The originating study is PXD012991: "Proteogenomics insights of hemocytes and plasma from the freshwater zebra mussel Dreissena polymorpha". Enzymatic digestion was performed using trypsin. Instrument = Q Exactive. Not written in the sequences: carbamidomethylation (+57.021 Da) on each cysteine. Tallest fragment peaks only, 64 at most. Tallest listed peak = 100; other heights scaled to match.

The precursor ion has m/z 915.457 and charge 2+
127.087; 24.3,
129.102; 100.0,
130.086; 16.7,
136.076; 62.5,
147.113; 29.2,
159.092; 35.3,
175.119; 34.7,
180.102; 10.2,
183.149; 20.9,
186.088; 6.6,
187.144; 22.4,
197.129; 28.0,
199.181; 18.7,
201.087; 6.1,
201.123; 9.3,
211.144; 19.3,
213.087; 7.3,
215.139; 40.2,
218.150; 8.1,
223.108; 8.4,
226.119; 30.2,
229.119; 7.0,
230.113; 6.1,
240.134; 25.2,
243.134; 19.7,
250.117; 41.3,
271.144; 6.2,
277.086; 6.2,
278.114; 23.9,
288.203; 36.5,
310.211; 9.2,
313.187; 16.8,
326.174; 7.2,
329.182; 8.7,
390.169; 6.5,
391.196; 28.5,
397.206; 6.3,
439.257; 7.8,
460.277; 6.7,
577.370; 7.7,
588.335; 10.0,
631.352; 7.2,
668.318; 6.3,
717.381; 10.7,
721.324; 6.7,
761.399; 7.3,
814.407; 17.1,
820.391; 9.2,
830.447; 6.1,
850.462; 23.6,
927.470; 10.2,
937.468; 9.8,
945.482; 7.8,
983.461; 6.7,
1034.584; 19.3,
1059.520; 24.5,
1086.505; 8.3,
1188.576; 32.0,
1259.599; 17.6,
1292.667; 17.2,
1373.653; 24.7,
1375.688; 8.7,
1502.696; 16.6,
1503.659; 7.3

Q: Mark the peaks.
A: y1 (147.113), y2 (218.150), y4 (460.277), y5 (588.335), y6 (717.381), y8 (945.482), y10 (1188.576), y11 (1259.599), y12 (1373.653), y13 (1502.696), b2 (215.139), y1-18 (129.102), y1-17 (130.086), y2-17 (201.123), y3-18 (329.182), y8-18 (927.470), b2-18 (197.129), b3-18 (310.211), b4-18 (439.257), a2 (187.144)

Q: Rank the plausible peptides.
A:
1. LTLENAENDIEQLEAK, 0.99

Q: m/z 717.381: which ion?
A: The identity of the m/z 717.381 peak is y6: the last 6 residues (EQLEAK), charge 1+.

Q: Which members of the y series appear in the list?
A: y1, y2, y4, y5, y6, y8, y10, y11, y12 and y13.

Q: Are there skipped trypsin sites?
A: The peptide contains none.

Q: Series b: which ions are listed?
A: b2.